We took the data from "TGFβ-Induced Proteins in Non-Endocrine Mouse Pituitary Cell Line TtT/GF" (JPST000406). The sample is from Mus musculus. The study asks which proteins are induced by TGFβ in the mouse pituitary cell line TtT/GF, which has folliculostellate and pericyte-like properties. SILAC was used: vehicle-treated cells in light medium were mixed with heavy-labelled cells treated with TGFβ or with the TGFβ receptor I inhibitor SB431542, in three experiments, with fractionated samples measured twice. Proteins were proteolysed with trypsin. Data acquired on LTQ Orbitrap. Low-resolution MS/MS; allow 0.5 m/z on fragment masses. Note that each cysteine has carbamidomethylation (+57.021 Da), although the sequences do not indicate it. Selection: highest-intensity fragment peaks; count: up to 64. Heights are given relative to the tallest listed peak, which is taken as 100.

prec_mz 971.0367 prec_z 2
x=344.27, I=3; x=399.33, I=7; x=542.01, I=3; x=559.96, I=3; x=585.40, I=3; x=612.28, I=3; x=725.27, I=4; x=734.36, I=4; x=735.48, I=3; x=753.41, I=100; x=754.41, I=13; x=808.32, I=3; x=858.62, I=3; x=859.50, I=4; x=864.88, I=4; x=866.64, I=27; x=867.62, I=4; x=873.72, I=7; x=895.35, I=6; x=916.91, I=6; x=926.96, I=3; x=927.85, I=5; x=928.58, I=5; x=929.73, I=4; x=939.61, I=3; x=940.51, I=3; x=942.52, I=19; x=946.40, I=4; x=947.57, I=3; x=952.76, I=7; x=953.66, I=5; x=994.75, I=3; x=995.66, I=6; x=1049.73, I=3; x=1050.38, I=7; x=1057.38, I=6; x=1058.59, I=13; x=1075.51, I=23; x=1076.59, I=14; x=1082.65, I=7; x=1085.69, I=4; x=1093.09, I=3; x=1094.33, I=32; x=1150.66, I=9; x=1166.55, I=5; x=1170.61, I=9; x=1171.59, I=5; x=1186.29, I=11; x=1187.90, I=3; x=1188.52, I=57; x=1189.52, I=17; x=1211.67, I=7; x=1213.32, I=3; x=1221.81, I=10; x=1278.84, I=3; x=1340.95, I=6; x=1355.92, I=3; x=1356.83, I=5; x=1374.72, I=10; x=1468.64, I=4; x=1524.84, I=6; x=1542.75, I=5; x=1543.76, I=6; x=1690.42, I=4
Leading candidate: VLIFQEESEIPASVFVK[Label:13C(6)] - 99%
Modifications: a heavy SILAC label on K17 | Molecular formula: C85[13C]6H143N19O27 | Calculated mass: 1940.0602 Da | Error: -0.7 ppm | Matched intensity: 61% | Bonds covered: 8 of 16 | Species: Mus musculus | Measured neutral mass: 1940.059 Da
Interpreted peaks:
m/z 399.33: y3
m/z 542.01: y10^2
m/z 585.40: y5
m/z 753.41: y7
m/z 754.41: y7 13C
m/z 859.50: b7
m/z 866.64: y8
m/z 867.62: y8 13C
m/z 928.58: b8-H2O
m/z 946.40: b8
m/z 995.66: y9
m/z 1057.38: b9-H2O
m/z 1058.59: b9-NH3
m/z 1075.51: b9
m/z 1076.59: b9 13C
m/z 1082.65: y10
m/z 1170.61: b10-H2O
m/z 1188.52: b10
m/z 1189.52: b10 13C
m/z 1211.67: y11
m/z 1356.83: b12
m/z 1468.64: y13
m/z 1524.84: b14-H2O
m/z 1542.75: b14
m/z 1543.76: b14 13C